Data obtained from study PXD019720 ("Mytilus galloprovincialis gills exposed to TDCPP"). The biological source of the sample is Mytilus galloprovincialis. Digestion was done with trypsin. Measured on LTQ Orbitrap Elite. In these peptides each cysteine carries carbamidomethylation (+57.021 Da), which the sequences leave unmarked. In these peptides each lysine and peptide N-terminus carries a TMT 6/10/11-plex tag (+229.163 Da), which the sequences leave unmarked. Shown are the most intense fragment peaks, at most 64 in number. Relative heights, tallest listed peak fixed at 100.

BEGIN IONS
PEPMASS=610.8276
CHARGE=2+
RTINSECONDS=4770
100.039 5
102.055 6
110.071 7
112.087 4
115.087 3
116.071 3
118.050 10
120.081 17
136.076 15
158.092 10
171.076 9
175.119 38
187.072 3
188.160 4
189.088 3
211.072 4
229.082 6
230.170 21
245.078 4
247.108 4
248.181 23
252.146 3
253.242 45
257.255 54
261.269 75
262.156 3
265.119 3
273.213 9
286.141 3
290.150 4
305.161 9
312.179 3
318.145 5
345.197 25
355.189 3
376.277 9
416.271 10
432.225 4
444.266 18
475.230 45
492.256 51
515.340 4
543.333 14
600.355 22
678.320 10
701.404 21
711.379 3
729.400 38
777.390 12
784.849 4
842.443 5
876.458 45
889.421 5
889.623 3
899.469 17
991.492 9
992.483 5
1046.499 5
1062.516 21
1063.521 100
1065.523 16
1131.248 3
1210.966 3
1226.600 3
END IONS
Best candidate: DVVGEP[Oxidation]GFR, probability 90%
Precursor mass error: +0.5 ppm
Bond coverage: 8 of 8
From protein: Collagen, type IV, alpha (MGAL_10B043590, A0A8B6BG85)
Location: 279-287
Measured neutral mass: 1219.641 Da
Peak identities: 175.119 -> y1 +R; 492.256 -> y4 +P[Oxidation]GF; 678.320 -> y6 +GE; 777.390 -> y7 +V; 876.458 -> y8 +V; 345.197 -> b1 +D; 444.266 -> b2 +V; 543.333 -> b3 +V; 600.355 -> b4 +G; 729.400 -> b5 +E; 842.443 -> b6 +P[Oxidation]; 899.469 -> b7 +G; 158.092 -> y1-NH3; 305.161 -> y2-NH3; 475.230 -> y4-NH3; 416.271 -> a2; 515.340 -> a3; 701.404 -> a5; 171.076 -> internal P[Oxidation]G; 187.072 -> internal GE; 286.141 -> internal VGE; 318.145 -> internal P[Oxidation]GF; 102.055 -> immonium E; 112.087 -> immonium R-NH3; 120.081 -> immonium F; 230.170 -> intact tag